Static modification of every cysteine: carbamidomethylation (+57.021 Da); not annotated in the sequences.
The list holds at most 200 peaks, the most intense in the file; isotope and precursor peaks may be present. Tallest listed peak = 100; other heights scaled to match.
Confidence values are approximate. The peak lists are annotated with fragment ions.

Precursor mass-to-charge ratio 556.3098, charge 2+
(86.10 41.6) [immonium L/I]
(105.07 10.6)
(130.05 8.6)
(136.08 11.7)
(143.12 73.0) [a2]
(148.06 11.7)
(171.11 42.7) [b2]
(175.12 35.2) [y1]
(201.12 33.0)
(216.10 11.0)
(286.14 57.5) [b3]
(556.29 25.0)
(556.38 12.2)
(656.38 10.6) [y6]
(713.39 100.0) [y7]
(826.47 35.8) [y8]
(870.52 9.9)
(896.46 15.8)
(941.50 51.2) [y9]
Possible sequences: {"AVDIGGPDVLR": "very strong, 99%"}
Monoisotopic mass: 1110.6033 Da; Backbone bonds with an ion: 5 of 10; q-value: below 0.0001; Order taken from the database: A1-V2, G6-L10

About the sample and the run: The sample was sourced from Microbacterium sp. Peptides were produced with trypsin as the protease. The instrument used was Q Exactive HF.